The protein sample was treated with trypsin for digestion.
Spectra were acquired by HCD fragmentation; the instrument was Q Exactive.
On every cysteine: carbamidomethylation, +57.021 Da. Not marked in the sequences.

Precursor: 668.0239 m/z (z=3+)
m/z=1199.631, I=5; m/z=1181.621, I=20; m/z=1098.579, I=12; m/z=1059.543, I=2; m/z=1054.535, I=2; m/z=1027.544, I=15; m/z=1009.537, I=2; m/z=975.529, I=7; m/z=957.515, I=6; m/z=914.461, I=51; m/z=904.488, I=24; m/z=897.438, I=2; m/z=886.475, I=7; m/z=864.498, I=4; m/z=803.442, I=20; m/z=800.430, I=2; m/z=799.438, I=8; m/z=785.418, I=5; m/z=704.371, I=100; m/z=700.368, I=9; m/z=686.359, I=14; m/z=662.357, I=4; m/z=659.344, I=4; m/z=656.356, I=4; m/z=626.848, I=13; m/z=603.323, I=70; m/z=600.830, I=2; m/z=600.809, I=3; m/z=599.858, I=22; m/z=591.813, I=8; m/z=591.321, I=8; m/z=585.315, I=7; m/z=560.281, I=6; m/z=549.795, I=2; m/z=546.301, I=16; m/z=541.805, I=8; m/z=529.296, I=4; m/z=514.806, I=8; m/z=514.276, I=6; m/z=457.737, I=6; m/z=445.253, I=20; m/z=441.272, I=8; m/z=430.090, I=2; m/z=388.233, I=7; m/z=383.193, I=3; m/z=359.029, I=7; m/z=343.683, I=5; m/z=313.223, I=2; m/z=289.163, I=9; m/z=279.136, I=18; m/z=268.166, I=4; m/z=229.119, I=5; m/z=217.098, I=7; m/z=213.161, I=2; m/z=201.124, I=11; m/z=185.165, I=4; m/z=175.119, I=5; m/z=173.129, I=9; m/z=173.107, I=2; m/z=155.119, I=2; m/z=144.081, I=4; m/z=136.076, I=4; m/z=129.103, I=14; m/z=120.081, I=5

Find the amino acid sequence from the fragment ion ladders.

Charge 3+ and m/z 668.0239 put the neutral mass of the precursor at 2001.050 Da.

Reading the y ions from the C-terminus, with water plus a proton (19.018) as the start:
y1 175.119: +156.101 = R
y(n) 289.163: +114.044 = tentatively N, or G + G
y(n) 388.233: +99.070 = V
y(n) 445.253: +57.020 = G
y(n) 546.301: +101.048 = T
y(n) 603.323: +57.022 = G
y(n) 704.371: +101.048 = T
y(n) 803.442: +99.071 = V
y(n) 904.488: +101.046 = T
y(n) 975.529: +71.041 = A
MH+ exceeds the last y ion by 1026.53, corresponding to a gap that this step does not resolve

Series: b; read from: N-terminus; start: a proton (1.007):
b(n) 313.223: +312.216 = tentatively R + R
b(n) 529.296: +216.073 = tentatively D + T, or E + S, order unknown
b(n) 700.368: +171.072 = tentatively G + N, order unknown
b(n) 799.438: +99.070 = V
b(n) 914.461: +115.023 = D
b(n) 1027.544: +113.083 = L/I
b(n) 1098.579: +71.035 = A
b(n) 1199.631: +101.052 = T

Together the steps give [312.216 Da][216.073 Da][171.072 Da]VDLATVTGTGV[114.044 Da]R, with each open stretch written as its mass. Mass does not tell L from I, so L stands for either.

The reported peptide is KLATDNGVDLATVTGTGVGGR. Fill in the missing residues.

KLA accounts for the 312.216 gap (calc. 312.216).
TD accounts for the 216.073 gap (calc. 216.075).
NG accounts for the 171.072 gap (calc. 171.064).
GG accounts for the 114.044 gap (calc. 114.043).
Whole peptide: calculated 2001.049 Da, measured 2001.050.

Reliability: very high, 99%
Peaks accounted for:
internal TV-CO: 173.129
y1: 175.119
internal TV: 201.124
internal DL: 229.119
y3: 289.163
b3: 313.223
y8-H2O(2+): 343.683
y4: 388.233
y5: 445.253
b9(2+): 457.737
b10(2+): 514.276
b5: 529.296
y6: 546.301
b11(2+): 549.795
y7-H2O: 585.315
y7: 603.323
p-NH3(3+): 662.357
y8-H2O: 686.359
b7: 700.368
y8: 704.371
b8: 799.438
y9: 803.442
y10-H2O: 886.475
b9-NH3: 897.438
y10: 904.488
b9: 914.461
y11-H2O: 957.515
y11: 975.529
b10-H2O: 1009.537
b10: 1027.544
b11: 1098.579
b12-H2O: 1181.621
b12: 1199.631